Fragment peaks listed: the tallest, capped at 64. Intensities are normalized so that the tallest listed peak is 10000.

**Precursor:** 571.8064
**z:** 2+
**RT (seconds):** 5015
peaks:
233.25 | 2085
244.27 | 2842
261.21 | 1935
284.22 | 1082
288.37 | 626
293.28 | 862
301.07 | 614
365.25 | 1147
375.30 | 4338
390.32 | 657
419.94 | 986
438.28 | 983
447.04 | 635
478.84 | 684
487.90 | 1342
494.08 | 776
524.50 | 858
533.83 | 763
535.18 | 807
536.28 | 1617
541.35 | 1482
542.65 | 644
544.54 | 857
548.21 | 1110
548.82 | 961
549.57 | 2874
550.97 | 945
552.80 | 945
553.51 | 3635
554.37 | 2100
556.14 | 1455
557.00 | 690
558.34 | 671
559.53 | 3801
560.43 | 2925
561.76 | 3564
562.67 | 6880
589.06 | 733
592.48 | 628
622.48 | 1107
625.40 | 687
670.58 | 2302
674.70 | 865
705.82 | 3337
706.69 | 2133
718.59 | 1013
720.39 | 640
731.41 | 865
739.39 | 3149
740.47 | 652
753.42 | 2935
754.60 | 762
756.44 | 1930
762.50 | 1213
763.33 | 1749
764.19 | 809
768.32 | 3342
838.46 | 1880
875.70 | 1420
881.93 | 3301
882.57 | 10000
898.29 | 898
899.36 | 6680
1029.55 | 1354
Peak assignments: 622.48 [y5]; 753.42 [y6 +M]; 882.57 [y7 +E]; 1029.55 [y8 +F]; 261.21 [b2 +IF]; 390.32 [b3 +E]; 762.50 [b6 +MQL]; 233.25 [a2]; 562.67 [p-H2O++]; 754.60 [y6 M+1]
Peptide matches:
1. IFEMQLMPK(+6) 0.99
Mods: a heavy SILAC label on K9 | Elemental formula: C46[13C]6H85N11O13S2 | Protein match: 20S rRNA accumulation protein 4 (TSR4, P25040) | Position in protein: 347-355 | Species: Saccharomyces cerevisiae | Measured neutral mass: 1141.598 Da

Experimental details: The sample was obtained from Saccharomyces cerevisiae. The study seeks yeast proteins whose older copies are preferentially retained by mother cells at division, which may contribute to replicative aging. Virgin G1 cells were grown through one synchronized cycle while newly synthesized proteins were labelled with stable-isotope amino acids; mother and daughter cells were then separated and their proteomes analysed in three datasets, each fractionated. Experimental condition: run type: fraction series; material: mother cells; time: one synchronized cell cycle from virgin G1 cells; fraction: 11. Proteolysis was carried out with trypsin. Measured on LTQ Orbitrap. Low-resolution MS/MS; allow 0.5 m/z on fragment masses.